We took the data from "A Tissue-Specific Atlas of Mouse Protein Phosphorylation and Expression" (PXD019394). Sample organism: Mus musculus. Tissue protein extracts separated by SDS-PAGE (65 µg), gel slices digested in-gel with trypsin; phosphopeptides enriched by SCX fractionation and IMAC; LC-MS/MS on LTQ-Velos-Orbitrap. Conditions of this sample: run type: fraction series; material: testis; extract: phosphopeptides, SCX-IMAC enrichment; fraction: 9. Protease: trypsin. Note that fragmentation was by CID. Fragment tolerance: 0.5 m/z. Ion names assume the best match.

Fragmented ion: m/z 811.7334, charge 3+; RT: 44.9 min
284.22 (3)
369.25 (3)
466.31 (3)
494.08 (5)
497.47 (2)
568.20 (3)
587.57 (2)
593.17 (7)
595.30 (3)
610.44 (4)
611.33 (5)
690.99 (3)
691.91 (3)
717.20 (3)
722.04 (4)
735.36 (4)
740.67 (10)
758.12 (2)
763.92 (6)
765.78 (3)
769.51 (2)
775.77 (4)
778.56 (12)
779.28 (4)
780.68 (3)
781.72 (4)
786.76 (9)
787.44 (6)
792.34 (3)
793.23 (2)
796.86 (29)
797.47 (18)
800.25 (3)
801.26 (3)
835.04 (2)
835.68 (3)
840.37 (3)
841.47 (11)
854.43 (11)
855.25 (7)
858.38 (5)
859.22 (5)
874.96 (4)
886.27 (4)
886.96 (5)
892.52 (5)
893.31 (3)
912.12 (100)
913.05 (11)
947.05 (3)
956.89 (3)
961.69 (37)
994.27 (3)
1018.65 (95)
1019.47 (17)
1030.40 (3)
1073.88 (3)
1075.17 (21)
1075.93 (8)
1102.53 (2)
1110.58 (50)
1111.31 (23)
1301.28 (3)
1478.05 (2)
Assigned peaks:
| m/z | ion |
|---|---|
| 690.99 | y12^2 |
| 796.86 | y14^2 +PD |
| 854.43 | y15^2 +D |
| 912.12 | y16^2 +D |
| 1018.65 | y18^2 +NV |
| 1075.17 | y19^2 +I |
| 1110.58 | y20^2 +A |
| 740.67 | y20^3 |
| 778.56 | y21^3 +I |
| 284.22 | b3 +VIA |
| 610.44 | b6 +INV |
| 840.37 | b8 +DD |
| 961.69 | y17^2 or y8 |
Best hit: VIAINVDDPDAANYKDISDVER via the M+1 peak (prob. 70%); else VIAIN[Deamidated]VDDPDAANYKDISDVER (prob. 15%)
Either deamidation, or the instrument picked a heavier isotope.
Observed mass: 2432.178 Da (M+1 peak)